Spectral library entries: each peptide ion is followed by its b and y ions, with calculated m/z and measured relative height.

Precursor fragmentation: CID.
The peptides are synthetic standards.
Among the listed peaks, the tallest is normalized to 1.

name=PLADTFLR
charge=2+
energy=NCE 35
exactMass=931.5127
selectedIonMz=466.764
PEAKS
> 175.119 <0.02> y1
> 211.144 <0.21> b2
> 282.181 <0.07> b3
> 288.203 <0.02> y2
> 326.177 <0.01> y5 2+
> 397.208 <0.10> b4
> 418.237 <0.34> y7 2+
> 435.271 <0.04> y3
> 498.256 <0.01> b5
> 536.319 <0.15> y4
> 645.324 <0.01> b6
> 651.346 <0.17> y5
> 722.383 <1.00> y6
> 758.408 <0.02> b7
> 835.467 <0.16> y7
$$$$

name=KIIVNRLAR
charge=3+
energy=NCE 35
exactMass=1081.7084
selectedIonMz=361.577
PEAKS
> 123.582 <0.01> y2 2+
> 175.119 <0.03> y1
> 178.139 <0.01> b3 2+
> 180.124 <0.01> y3 2+
> 242.186 <0.01> b2
> 246.156 <0.02> y2
> 258.174 <0.01> y4 2+
> 315.196 <0.01> y5 2+
> 355.270 <0.01> b3
> 359.240 <0.01> y3
> 362.745 <0.01> b6 2+
> 364.730 <0.03> y6 2+
> 421.272 <0.86> y7 2+
> 454.339 <0.01> b4
> 454.806 <0.01> b8 2+
> 477.814 <1.00> y8 2+
> 515.341 <0.01> y4
> 568.382 <0.01> b5
> 629.384 <0.01> y5
> 724.483 <0.01> b6
> 728.453 <0.01> y6
> 841.537 <0.01> y7
> 908.604 <0.01> b8
$$$$

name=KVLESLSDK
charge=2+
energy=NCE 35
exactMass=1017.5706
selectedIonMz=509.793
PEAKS
> 147.113 <0.02> y1
> 228.171 <0.05> b2
> 262.140 <0.04> y2
> 275.148 <0.01> y5 2+
> 279.168 <0.01> b5 2+
> 339.669 <0.01> y6 2+
> 341.255 <0.03> b3
> 349.172 <0.08> y3
> 379.226 <0.01> b7 2+
> 396.211 <0.01> y7 2+
> 445.745 <0.02> y8 2+
> 462.256 <0.04> y4
> 470.297 <0.06> b4
> 549.288 <0.20> y5
> 557.329 <0.02> b5
> 670.413 <0.05> b6
> 678.330 <0.20> y6
> 757.445 <0.05> b7
> 791.415 <1.00> y7
> 872.472 <0.21> b8
> 890.483 <0.74> y8
$$$$

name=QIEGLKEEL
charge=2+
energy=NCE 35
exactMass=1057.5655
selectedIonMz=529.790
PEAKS
> 242.150 <0.13> b2
> 261.145 <0.04> y2
> 316.187 <0.01> y5 2+
> 335.200 <0.01> b6 2+
> 344.697 <0.01> y6 2+
> 371.193 <0.08> b3
> 390.187 <0.05> y3
> 409.219 <0.10> y7 2+
> 428.214 <0.02> b4
> 464.243 <0.26> b8 2+
> 465.761 <0.02> y8 2+
> 518.282 <1.00> y4
> 541.298 <0.06> b5
> 631.366 <0.05> y5
> 669.393 <0.04> b6
> 688.388 <0.34> y6
> 798.436 <0.02> b7
> 817.430 <0.44> y7
> 927.478 <0.07> b8
> 930.514 <0.01> y8
$$$$